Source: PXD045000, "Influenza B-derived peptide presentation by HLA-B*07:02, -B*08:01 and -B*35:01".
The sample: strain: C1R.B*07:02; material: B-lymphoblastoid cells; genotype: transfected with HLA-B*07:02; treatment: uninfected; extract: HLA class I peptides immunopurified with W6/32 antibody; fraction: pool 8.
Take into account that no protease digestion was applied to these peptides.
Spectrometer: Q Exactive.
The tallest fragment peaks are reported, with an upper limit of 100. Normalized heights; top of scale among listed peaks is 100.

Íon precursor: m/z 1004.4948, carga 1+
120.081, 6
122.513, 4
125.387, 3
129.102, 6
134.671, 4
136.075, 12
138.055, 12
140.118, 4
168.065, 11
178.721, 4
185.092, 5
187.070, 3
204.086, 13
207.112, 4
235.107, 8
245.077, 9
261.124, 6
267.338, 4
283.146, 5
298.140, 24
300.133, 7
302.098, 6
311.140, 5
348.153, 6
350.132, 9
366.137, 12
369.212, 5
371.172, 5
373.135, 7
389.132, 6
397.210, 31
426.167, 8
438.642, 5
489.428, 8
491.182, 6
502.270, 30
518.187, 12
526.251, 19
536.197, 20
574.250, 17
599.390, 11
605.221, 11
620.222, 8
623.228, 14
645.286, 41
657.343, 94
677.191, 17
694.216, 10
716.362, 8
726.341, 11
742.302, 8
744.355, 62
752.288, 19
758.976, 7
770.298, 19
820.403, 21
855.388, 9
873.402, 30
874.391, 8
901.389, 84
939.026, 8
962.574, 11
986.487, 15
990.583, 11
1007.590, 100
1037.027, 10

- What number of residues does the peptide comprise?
  It has 9 residues.

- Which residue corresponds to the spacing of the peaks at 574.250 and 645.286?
  Gap: 71.036 | Match: alanine (A) | Residue mass: 71.037

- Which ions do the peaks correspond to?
  657.34 = y(6), 820.40 = y(7) +Y, 185.09 = b(2) +SP, 348.15 = b(3) +Y, 574.25 = b(5) +PE, 645.29 = b(6) +A, 744.36 = b(7) +V, 873.40 = b(8) +E, 726.34 = b(7)-H2O, 855.39 = b(8)-H2O, 716.36 = a(7), 986.49 = parent-H2O, 298.14 = PEA internal, 397.21 = PEAV internal, 526.25 = PEAVE internal, 136.08 = immonium Y

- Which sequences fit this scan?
  - SPYPEAVEL	99%

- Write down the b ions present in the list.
  b2, b3, b5, b6, b7 and b8.

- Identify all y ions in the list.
  y6 and y7.